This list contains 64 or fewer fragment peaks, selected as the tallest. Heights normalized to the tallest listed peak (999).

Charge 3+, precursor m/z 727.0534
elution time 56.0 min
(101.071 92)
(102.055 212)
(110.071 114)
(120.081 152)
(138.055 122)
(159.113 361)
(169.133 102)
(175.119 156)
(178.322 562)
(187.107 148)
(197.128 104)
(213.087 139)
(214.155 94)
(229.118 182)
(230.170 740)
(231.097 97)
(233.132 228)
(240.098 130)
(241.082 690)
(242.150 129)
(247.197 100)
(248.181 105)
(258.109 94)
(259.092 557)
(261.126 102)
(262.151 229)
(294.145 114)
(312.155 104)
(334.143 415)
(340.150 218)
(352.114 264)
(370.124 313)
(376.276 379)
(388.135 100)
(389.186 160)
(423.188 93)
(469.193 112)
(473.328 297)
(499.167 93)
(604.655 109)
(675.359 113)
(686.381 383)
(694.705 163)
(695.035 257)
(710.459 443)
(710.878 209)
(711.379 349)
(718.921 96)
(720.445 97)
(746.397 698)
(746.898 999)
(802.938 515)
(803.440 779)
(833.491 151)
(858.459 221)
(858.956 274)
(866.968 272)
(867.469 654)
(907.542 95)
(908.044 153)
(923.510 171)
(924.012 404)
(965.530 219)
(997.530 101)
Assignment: SVM[Oxidation]LQIAATELEK[TMT6plex]EESR 99%
PTMs: oxidation on M3 and a TMT 6/10/11-plex tag on K13; Error: -1.0 ppm; Backbone bonds with an ion: 9 of 16; Protein: Troponin I, fast skeletal muscle (Tnni2, P13412); Taxon: Mus musculus
Ions assigned: 175.119 y1+; 262.151 y2+; 675.359 y9++; 710.878 y10++; 746.397 y11++; 802.938 y12++; 866.968 y13++; 923.510 y14++; 187.107 b2+; 334.143 b3+; 858.459 y13-NH3++; 159.113 a2+; 389.186 internal M[Oxidation]LQ; 101.071 imm(Q); 102.055 imm(E); 230.170 tag ion; 711.379 y10++ 13C; 746.898 y11++ 13C; 803.440 y12++ 13C; 858.956 y13-NH3++ 13C

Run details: The material is from Mus musculus. Conditions of this sample: strain: C57BL/6J; material: quadriceps muscle; extract: TiO2 phosphopeptide enrichment (acetyl-lysine flow-through); sex: male; mixed groups: young, aged, aged + Corylin, pooled reference. Protein digestion was performed with trypsin. Acquisition instrument: Orbitrap Fusion Lumos.